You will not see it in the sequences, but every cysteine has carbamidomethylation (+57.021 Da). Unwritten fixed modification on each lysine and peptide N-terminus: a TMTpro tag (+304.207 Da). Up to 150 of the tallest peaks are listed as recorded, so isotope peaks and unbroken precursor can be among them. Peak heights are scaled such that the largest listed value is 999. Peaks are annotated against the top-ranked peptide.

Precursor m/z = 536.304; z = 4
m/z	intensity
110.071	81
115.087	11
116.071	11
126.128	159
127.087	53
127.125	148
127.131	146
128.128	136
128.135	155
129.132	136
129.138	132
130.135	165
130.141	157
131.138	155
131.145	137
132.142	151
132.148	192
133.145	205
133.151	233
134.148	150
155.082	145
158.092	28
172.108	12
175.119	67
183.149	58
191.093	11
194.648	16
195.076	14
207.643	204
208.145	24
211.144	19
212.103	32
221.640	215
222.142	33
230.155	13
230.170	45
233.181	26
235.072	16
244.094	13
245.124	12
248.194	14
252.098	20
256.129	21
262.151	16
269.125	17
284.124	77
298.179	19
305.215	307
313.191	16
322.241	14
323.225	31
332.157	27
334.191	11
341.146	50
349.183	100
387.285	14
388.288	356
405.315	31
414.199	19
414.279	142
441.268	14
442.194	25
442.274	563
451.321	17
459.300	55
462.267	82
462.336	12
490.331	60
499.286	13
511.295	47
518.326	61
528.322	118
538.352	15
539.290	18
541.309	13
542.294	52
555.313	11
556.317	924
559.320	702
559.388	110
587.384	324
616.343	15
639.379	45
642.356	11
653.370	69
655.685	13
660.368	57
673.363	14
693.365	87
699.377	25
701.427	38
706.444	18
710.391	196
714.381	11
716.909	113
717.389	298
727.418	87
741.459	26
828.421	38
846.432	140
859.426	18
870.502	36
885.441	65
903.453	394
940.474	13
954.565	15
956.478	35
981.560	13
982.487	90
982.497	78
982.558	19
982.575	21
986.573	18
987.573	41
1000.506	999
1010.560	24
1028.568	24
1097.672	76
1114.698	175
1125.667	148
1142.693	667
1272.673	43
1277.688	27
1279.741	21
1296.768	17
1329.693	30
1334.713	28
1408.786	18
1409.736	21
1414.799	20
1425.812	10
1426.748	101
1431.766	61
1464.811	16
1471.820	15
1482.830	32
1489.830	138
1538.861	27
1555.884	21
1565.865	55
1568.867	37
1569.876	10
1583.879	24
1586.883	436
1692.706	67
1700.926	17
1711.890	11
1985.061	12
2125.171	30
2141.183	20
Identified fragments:
110.07: immonium H
126.13: tag reporter
127.09: internal-PG-CO
127.13: tag reporter
127.13: tag reporter
128.13: tag reporter
128.14: tag reporter
129.13: tag reporter
129.14: tag reporter
130.14: tag reporter
130.14: tag reporter
131.14: tag reporter
131.15: tag reporter
132.14: tag reporter
132.15: tag reporter
133.15: tag reporter
133.15: tag reporter
134.15: tag reporter
155.08: internal-PG
158.09: y1-NH3
175.12: y1
183.15: internal-PI-CO
211.14: internal-PI
212.10: internal-NP
221.64: b1^2
222.14: b1^2 13C
244.09: internal-GEG
245.12: y2-NH3
256.13: internal-GTP
262.15: y2
269.13: internal-NPG
284.12: internal-PGE
298.18: internal-PIS
305.22: tag ion
332.16: y3-NH3
341.15: internal-PGEG
349.18: y3
414.28: a1
442.19: internal-PGEGT
442.27: b1
462.27: y4
462.34: internal-GK-CO
490.33: internal-GK
528.32: a2
539.29: b2-NH3
541.31: y5-H2O
542.29: y5-NH3
556.32: b2
559.32: y5
587.38: internal-PGK
642.36: y6-H2O
653.37: b3
660.37: y6
693.37: b4-NH3
699.38: y7-H2O
701.43: internal-NPGK
710.39: b4
716.91: y11^2
717.39: y7
741.46: internal-PGKPG
828.42: y8-H2O
846.43: y8
870.50: internal-PGKPGE
885.44: y9-H2O
903.45: y9
982.50: y10-H2O
1000.51: y10
1114.70: a5
1125.67: b5-NH3
1142.69: b5
1279.74: b7-NH3
1296.77: b7
1408.79: b8-NH3
1414.80: y11-H2O
1425.81: b8
1464.81: b9-H2O
1471.82: y12-H2O
1482.83: b9
1489.83: y12
1555.88: a10
1565.87: b10-H2O
1568.87: y13-H2O
1569.88: y13-H2O 13C
1583.88: b10
1586.88: y13
1700.93: y14
Peptide call: HNPGKPGEGTPISSR
Estimated confidence: confident
Competing matches: nothing close
Calculated mass: 2141.1838 Da; Backbone bonds with an ion: 14 of 14; Neutral mass: 2141.187 Da

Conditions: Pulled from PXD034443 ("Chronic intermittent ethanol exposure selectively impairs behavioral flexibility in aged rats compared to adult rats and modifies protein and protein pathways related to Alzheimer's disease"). Taxon: Rattus norvegicus. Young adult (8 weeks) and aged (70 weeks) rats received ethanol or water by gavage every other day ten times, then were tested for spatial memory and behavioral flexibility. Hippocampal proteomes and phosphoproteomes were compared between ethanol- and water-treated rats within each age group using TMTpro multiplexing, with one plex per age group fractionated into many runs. Sample conditions: material: hippocampus; time: young adult (8 weeks old at start); tmt mix: ethanol gavage and water gavage rats; fraction: 4. Protein digestion was performed with trypsin. Mass spectrometer used: Q Exactive HF.